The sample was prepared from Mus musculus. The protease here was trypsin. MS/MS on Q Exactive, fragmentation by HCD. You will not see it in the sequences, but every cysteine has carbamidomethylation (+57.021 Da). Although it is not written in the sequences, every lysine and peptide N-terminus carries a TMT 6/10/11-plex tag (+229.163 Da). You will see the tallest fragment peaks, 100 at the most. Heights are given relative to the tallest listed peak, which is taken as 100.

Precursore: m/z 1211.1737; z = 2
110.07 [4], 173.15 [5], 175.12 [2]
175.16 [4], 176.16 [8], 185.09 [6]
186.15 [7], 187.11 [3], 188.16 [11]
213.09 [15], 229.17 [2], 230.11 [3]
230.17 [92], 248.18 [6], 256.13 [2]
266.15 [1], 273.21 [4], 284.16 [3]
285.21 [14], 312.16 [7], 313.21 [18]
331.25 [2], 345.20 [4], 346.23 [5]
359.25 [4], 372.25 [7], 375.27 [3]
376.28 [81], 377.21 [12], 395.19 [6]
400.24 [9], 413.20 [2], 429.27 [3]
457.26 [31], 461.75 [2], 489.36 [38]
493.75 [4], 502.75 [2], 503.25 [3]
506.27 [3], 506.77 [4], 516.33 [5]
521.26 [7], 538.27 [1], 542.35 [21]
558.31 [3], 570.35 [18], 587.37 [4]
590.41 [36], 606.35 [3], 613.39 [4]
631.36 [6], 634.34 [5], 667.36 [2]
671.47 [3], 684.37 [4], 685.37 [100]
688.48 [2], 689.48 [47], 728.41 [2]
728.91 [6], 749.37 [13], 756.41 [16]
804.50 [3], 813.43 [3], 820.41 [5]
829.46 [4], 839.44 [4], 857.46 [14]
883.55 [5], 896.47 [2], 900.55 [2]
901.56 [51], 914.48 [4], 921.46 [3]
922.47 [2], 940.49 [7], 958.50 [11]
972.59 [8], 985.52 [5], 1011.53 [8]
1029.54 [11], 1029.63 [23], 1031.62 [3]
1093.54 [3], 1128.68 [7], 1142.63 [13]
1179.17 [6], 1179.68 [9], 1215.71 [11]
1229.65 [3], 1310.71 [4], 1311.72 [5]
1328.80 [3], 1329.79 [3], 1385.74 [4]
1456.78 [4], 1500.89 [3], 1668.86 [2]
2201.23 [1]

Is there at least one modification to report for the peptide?
Yes. Modification(s): oxidation on M1.

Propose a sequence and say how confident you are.
  M[Oxidation]SGIDATTALSVGAPDVTLK	secure, 99%

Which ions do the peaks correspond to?
b5-CH4SO 685.37, whole tag 230.17, y1 376.28, y6 901.56, y4 689.48, y2 489.36, y3 590.41, b3-CH4SO 457.26, b4-CH4SO 570.35, b6-CH4SO 756.41, b7-CH4SO 857.46, b5 749.37, b10-CH4SO 1142.63, b1 377.21, b9-CH4SO 1029.54, y10 1215.71, b8-CH4SO 958.50, precursor-CH4SO++ isotope 1179.68, b2-CH4SO 400.24, y7 972.59, b3 521.26, y9 1128.68, internal-PDV 312.16, precursor-CH4SO++ 1179.17, y6-H2O 883.55, b4 634.34, b6 820.41, b13-CH4SO 1385.74, y1-NH3 359.25, b14-CH4SO 1456.78, b7 921.46, a4 606.35, b11-CH4SO 1229.65, y13 1500.89, y11 1328.80, b3-H2O 503.25, y4-H2O 671.47, b9 1093.54, y5 804.50, internal-PDVT 413.20, b16-CH4SO 1668.86

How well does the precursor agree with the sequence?
The deviation from the calculated m/z of 1211.1692 is +3.7 ppm.

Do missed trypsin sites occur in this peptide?
None present.

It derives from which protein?
AHNAK nucleoprotein (Ahnak, E9Q616), residues 5127 to 5146.